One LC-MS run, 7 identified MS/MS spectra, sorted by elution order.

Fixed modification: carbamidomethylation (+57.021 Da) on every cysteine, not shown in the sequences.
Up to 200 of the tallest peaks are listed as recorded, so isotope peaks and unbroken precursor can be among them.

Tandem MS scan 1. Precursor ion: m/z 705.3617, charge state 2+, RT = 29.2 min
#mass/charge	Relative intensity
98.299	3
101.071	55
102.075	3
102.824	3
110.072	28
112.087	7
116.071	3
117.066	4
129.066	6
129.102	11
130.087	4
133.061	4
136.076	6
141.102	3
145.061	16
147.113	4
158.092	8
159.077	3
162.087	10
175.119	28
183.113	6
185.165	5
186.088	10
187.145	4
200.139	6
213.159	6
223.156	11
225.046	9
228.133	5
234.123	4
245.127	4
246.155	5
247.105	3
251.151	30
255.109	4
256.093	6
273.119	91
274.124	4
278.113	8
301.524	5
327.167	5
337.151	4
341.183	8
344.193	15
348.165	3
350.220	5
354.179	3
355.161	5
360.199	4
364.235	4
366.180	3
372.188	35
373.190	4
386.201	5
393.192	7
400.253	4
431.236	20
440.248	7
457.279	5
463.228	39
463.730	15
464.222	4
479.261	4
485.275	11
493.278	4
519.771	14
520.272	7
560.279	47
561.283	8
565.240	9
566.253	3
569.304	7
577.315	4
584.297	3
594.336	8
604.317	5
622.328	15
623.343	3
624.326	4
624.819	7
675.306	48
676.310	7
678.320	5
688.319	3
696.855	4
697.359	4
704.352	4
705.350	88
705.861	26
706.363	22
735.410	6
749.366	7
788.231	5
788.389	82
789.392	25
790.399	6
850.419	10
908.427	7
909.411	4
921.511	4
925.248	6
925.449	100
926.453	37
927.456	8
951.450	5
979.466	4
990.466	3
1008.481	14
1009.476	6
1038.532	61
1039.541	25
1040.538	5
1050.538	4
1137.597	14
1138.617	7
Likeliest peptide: SGQVLHLDEANAR
Est. probability: 99%
Mods: none
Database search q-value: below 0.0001
Fragment ions:
m/z 101.071: Q immonium
m/z 102.075: Q immonium M+1
m/z 110.072: H immonium
m/z 112.087: R-NH3 immonium
m/z 117.066: a2
m/z 145.061: b2
m/z 158.092: y1-NH3
m/z 175.119: y1
m/z 185.165: int VL-CO
m/z 186.088: int GQ
m/z 200.139: int QV-CO
m/z 213.159: int VL
m/z 223.156: int LH-CO
m/z 228.133: int QV
m/z 245.127: a3
m/z 246.155: y2
m/z 251.151: int LH
m/z 255.109: b3-H2O
m/z 256.093: b3-NH3
m/z 273.119: b3
m/z 274.124: b3 M+1
m/z 344.193: a4
m/z 350.220: int VLH
m/z 354.179: b4-H2O
m/z 355.161: b4-NH3
m/z 360.199: y3
m/z 364.235: int LHL
m/z 366.180: int HLD
m/z 372.188: b4
m/z 373.190: b4 M+1
m/z 431.236: y4
m/z 457.279: a5
m/z 463.228: y8++
m/z 463.730: y8++ M+1
m/z 479.261: int LHLD
m/z 485.275: b5
m/z 519.771: y9++
m/z 520.272: y9++ M+1
m/z 560.279: y5
m/z 561.283: y5 M+1
m/z 569.304: y10++
m/z 594.336: a6
m/z 604.317: b6-H2O
m/z 622.328: b6
m/z 624.326: y11-H2O++
m/z 624.819: y11-NH3++
m/z 675.306: y6
m/z 676.310: y6 M+1
m/z 735.410: b7
m/z 788.389: y7
m/z 789.392: y7 M+1
m/z 790.399: y7 M+2
m/z 908.427: y8-NH3
m/z 925.449: y8
m/z 926.453: y8 M+1
m/z 927.456: y8 M+2
m/z 1038.532: y9
m/z 1039.541: y9 M+1
m/z 1040.538: y9 M+2
m/z 1137.597: y10
Probably mixed in: TGDQGTTALGDMSR (2+), giving b2 159.077, y3 393.192, y5 565.240, y6 678.320, y7 749.366, y9 951.450, y10 1008.481

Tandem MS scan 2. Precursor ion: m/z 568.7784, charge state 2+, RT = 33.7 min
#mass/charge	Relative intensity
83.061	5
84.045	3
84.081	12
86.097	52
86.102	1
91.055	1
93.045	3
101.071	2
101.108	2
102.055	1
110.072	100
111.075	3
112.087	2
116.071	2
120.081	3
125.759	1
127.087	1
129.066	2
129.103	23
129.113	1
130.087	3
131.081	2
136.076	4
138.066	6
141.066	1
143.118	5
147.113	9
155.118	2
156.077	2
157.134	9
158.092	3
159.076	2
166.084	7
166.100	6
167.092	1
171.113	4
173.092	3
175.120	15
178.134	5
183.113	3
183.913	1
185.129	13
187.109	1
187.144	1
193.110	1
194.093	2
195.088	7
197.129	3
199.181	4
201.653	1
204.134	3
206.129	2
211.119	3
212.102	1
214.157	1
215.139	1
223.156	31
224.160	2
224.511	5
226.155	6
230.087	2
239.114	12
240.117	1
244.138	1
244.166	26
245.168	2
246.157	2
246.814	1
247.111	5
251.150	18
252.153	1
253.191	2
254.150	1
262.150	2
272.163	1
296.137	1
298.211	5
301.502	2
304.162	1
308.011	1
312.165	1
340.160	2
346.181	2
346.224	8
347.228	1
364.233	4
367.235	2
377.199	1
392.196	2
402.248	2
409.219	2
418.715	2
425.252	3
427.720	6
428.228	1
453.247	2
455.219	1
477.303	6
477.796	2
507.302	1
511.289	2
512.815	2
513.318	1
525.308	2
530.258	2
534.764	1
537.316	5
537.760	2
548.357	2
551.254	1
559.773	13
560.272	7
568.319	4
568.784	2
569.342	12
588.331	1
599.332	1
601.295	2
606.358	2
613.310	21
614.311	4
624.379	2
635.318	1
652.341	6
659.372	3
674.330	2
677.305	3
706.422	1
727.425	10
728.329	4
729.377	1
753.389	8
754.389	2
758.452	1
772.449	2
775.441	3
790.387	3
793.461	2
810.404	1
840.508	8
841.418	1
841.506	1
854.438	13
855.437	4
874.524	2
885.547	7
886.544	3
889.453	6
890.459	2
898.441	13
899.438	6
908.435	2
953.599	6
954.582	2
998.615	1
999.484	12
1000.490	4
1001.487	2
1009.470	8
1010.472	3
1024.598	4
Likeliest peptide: HTGLDGFYAR
Est. probability: 99%
Mods: none
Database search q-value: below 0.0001
Fragment ions:
m/z 86.097: L/I immonium
m/z 110.072: H immonium
m/z 111.075: H immonium M+1
m/z 112.087: R-NH3 immonium
m/z 120.081: F immonium
m/z 129.113: R immonium
m/z 136.076: Y immonium
m/z 158.092: y1-NH3
m/z 175.120: y1
m/z 211.119: a2
m/z 239.114: b2
m/z 240.117: b2 M+1
m/z 246.157: y2
m/z 296.137: b3
m/z 392.196: y3-NH3
m/z 409.219: b4
m/z 559.773: precursor-H2O++
m/z 560.272: precursor-H2O++ M+1
m/z 613.310: y5
m/z 614.311: y5 M+1
m/z 728.329: b7
m/z 841.418: y7
m/z 898.441: y8
m/z 899.438: y8 M+1
m/z 999.484: y9
m/z 1000.490: y9 M+1
m/z 1001.487: y9 M+2
Probably mixed in: VM(ox)VICDNLR (2+), giving b2 247.111, b3 346.181, y3 402.248, y5 677.305, y6 790.387, y7 889.453

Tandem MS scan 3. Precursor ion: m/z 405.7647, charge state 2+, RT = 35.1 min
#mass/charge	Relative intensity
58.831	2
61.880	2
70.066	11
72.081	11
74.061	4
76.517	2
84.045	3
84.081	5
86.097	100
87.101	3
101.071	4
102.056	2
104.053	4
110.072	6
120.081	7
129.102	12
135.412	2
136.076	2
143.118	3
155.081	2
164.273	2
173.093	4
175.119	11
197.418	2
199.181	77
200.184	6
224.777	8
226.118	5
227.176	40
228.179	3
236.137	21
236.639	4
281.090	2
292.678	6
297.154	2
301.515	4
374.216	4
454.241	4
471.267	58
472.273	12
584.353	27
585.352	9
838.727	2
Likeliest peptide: LILPQAR
Est. probability: 90%
Mods: none
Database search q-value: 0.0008
Fragment ions:
m/z 70.066: P immonium
m/z 84.045: Q-NH3 immonium
m/z 86.097: L/I immonium
m/z 87.101: L/I immonium M+1
m/z 101.071: Q immonium
m/z 175.119: y1
m/z 199.181: a2
m/z 200.184: a2 M+1
m/z 226.118: int PQ
m/z 227.176: b2
m/z 228.179: b2 M+1
m/z 236.137: y4++
m/z 236.639: y4++ M+1
m/z 292.678: y5++
m/z 297.154: int PQA
m/z 374.216: y3
m/z 454.241: y4-NH3
m/z 471.267: y4
m/z 472.273: y4 M+1
m/z 584.353: y5
m/z 585.352: y5 M+1

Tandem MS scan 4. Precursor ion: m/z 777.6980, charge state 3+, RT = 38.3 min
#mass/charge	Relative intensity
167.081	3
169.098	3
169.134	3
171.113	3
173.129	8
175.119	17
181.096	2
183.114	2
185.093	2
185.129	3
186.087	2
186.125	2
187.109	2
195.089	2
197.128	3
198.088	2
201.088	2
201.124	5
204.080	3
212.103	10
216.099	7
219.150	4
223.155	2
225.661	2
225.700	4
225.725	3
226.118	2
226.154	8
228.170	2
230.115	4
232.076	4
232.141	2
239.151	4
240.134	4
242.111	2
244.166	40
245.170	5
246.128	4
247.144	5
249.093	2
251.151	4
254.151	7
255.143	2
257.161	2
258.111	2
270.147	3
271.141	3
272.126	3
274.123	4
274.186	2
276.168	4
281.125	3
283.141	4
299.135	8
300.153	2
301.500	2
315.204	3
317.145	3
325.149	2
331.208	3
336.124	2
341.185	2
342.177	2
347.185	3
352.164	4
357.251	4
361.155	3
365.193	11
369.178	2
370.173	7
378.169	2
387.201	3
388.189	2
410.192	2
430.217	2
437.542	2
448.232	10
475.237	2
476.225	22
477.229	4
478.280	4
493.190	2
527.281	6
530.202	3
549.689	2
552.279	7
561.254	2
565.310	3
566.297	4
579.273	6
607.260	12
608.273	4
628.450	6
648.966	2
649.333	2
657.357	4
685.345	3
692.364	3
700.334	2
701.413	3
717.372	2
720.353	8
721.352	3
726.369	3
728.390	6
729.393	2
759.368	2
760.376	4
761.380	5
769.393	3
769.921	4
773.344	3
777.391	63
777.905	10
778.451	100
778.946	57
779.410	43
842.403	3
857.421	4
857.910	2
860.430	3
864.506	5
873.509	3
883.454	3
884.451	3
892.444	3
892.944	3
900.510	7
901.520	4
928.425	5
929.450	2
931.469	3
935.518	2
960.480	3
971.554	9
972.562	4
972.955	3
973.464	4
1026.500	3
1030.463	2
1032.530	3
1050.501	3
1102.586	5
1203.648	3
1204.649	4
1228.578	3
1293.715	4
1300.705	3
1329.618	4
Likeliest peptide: SAGTACAGGFTM(ox)TMAGTEQKIPK
Est. probability: 85%
Not ruled out: none of these - 15%
Mods: oxidation on M12
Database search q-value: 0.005
Fragment ions:
m/z 198.088: b3-H2O
m/z 216.099: b3
m/z 226.154: y2-H2O
m/z 244.166: y2
m/z 245.170: y2 M+1
m/z 299.135: b4-H2O
m/z 317.145: b4
m/z 357.251: y3
m/z 370.173: b5-H2O
m/z 388.189: b5
m/z 530.202: b6-H2O
m/z 717.372: y13-H2O++
m/z 726.369: y13++
m/z 892.444: y17++
m/z 892.944: y17++ M+1
m/z 900.510: y8
m/z 901.520: y8 M+1
m/z 971.554: y9
m/z 972.562: y9 M+1
m/z 1102.586: y10
m/z 1203.648: y11
m/z 1204.649: y11 M+1

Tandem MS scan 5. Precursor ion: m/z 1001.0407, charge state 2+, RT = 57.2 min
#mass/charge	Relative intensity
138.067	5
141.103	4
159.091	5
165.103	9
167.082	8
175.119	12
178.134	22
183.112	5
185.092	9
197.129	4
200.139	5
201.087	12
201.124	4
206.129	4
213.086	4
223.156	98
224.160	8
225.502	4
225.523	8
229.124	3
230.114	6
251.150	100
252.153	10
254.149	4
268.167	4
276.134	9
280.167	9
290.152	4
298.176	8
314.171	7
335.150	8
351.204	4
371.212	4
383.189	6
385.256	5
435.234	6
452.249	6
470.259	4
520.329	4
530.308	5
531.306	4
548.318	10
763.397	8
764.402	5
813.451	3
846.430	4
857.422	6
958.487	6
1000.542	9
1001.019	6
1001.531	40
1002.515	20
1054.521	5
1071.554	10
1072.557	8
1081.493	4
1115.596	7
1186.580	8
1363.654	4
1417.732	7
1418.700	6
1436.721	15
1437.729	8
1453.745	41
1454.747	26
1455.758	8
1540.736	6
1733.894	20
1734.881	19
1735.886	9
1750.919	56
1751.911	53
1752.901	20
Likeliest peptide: HLPSLPAVDLTWRPTSPN
Est. probability: 90%
Mods: none
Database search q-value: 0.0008
Fragment ions:
m/z 159.091: W immonium
m/z 167.082: int PS-H2O
m/z 183.112: int SL-H2O
m/z 185.092: int PS
m/z 201.124: int SL
m/z 213.086: y2-NH3
m/z 223.156: a2
m/z 224.160: a2 M+1
m/z 230.114: y2
m/z 251.150: b2
m/z 252.153: b2 M+1
m/z 268.167: int PAV
m/z 280.167: int LPS-H2O
m/z 298.176: int LPS
m/z 383.189: int PAVD
m/z 435.234: b4
m/z 530.308: b5-H2O
m/z 548.318: b5
m/z 857.422: y7
m/z 958.487: y8
m/z 1054.521: y9-NH3
m/z 1071.554: y9
m/z 1072.557: y9 M+1
m/z 1186.580: y10
m/z 1436.721: y13-NH3
m/z 1437.729: y13-NH3 M+1
m/z 1453.745: y13
m/z 1454.747: y13 M+1
m/z 1455.758: y13 M+2
m/z 1733.894: y16-NH3
m/z 1750.919: y16
m/z 1751.911: y16 M+1
m/z 1752.901: y16 M+2

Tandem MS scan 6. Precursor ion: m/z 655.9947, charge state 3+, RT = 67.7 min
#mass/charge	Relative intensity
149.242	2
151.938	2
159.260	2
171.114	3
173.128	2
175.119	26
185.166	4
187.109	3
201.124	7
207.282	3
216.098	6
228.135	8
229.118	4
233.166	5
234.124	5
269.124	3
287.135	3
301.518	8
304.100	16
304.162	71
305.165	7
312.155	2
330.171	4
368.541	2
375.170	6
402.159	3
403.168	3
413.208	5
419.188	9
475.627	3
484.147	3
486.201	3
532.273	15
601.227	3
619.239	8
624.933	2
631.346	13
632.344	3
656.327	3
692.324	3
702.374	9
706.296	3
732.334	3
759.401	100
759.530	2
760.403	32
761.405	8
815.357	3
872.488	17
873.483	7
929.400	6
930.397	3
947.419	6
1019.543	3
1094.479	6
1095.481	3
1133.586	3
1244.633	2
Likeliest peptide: MGDVTDLTNFIGAVIDER
Est. probability: 99%
Mods: none
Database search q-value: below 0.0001
Fragment ions:
m/z 171.114: int IG
m/z 173.128: int VT-CO
m/z 175.119: y1
m/z 201.124: int VT
m/z 216.098: int TN
m/z 228.135: int GAV
m/z 229.118: int DL
m/z 287.135: y2-NH3
m/z 304.100: b3
m/z 304.162: y2
m/z 305.165: y2 M+1
m/z 375.170: a4
m/z 402.159: y3-NH3
m/z 403.168: b4
m/z 419.188: y3
m/z 486.201: b5-H2O
m/z 532.273: y4
m/z 601.227: b6-H2O
m/z 619.239: b6
m/z 631.346: y5
m/z 632.344: y5 M+1
m/z 702.374: y6
m/z 732.334: b7
m/z 759.401: y7
m/z 760.403: y7 M+1
m/z 761.405: y7 M+2
m/z 815.357: b8-H2O
m/z 872.488: y8
m/z 873.483: y8 M+1
m/z 929.400: b9-H2O
m/z 930.397: b9-H2O M+1
m/z 947.419: b9
m/z 1019.543: y9
m/z 1094.479: b10
m/z 1095.481: b10 M+1
m/z 1133.586: y10

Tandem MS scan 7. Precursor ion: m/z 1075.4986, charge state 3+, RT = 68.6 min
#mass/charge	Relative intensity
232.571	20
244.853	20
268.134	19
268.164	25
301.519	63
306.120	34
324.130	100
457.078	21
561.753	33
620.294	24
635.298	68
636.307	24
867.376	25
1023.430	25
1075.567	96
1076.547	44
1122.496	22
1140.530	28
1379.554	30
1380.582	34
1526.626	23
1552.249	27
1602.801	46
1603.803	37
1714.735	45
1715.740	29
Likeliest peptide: DAHPMAMLSSVVSALSTFYQDSHNPFDEK
Est. probability: 90%
Mods: none
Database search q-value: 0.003
Fragment ions:
m/z 306.120: b3-H2O
m/z 324.130: b3
m/z 561.753: b11-H2O++
m/z 620.294: b12++
m/z 635.298: y5
m/z 636.307: y5 M+1
m/z 867.376: b8
m/z 1023.430: b10-H2O
m/z 1122.496: b11-H2O
m/z 1140.530: b11
m/z 1379.554: y11
m/z 1526.626: y12
m/z 1714.735: y14
m/z 1715.740: y14 M+1

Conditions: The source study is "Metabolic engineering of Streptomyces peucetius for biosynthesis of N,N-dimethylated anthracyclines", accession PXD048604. The sample comes from Streptomyces peucetius subsp. caesius. Biomass lysed in SDS buffer, chloroform-methanol precipitation, RapiGest, DTT/iodoacetamide, trypsin digestion, StageTip C18 desalting; nanoLC (HSS T3 C18) on Q Exactive HF, positive DDA, MaxQuant LFQ. Protease used: trypsin. Instrument: Q Exactive HF (fragmentation by HCD).